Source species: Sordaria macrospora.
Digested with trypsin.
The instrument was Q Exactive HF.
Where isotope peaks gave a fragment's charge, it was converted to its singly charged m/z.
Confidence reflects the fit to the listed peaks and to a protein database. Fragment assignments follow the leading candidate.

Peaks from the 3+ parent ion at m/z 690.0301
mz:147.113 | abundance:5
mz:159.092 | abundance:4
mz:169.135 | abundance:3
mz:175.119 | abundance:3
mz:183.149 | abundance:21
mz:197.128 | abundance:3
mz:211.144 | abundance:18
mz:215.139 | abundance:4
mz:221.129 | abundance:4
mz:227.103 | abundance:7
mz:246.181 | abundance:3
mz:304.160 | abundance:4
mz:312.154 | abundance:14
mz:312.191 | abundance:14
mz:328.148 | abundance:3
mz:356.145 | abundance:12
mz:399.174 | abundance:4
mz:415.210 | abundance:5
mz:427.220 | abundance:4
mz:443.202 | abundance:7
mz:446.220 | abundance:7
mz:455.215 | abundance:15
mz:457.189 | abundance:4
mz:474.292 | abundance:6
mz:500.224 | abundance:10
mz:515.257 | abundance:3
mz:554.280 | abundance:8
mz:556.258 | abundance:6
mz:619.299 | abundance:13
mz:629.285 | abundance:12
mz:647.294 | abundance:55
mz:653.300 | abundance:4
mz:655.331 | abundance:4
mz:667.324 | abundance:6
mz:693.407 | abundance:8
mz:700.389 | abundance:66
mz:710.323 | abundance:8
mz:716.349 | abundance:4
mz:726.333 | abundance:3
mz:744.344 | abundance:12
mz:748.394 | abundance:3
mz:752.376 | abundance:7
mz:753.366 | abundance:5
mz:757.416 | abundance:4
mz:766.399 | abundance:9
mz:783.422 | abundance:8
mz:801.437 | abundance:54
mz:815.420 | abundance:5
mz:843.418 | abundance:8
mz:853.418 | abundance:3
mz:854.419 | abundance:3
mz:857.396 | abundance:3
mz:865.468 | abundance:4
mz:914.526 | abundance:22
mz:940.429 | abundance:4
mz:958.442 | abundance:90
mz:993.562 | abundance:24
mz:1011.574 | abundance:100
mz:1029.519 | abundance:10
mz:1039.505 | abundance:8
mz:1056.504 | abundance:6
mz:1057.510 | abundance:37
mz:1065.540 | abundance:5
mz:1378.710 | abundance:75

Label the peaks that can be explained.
[(147.113, "y1"), (246.181, "y2"), (474.292, "y4"), (700.389, "y6"), (801.437, "y7"), (914.526, "y8"), (1011.574, "y9"), (443.202, "b4"), (500.224, "b5"), (647.294, "b6"), (744.344, "b7"), (843.418, "b8"), (958.442, "b9"), (1057.510, "b10"), (783.422, "y7-H2O"), (993.562, "y9-H2O"), (629.285, "b6-H2O"), (726.333, "b7-H2O"), (940.429, "b9-H2O"), (1039.505, "b10-H2O"), (853.418, "b16-H2O++"), (221.129, "a2"), (415.210, "a4"), (619.299, "a6"), (716.349, "a7"), (815.420, "a8"), (1029.519, "a10"), (169.135, "int. PV-CO"), (183.149, "int. PL-CO"), (197.128, "int. PV"), (211.144, "int. PL"), (215.139, "int. LT"), (227.103, "int. PE"), (312.154, "int. PVD"), (312.191, "int. PLT"), (328.148, "int. TPE"), (356.145, "int. PEE"), (399.174, "int. FGHG"), (455.215, "int. PEEV"), (554.280, "int. PEEVV")]

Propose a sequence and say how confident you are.
TFGHGFPVDVPLTPEEVVK [very high]

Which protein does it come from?
Peroxisomal hydratase-dehydrogenase-epimerase (SMACR_09269, A0A8S8ZHD1), residues 548 to 566.

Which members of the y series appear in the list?
y1, y2, y4, y6, y7, y8 and y9.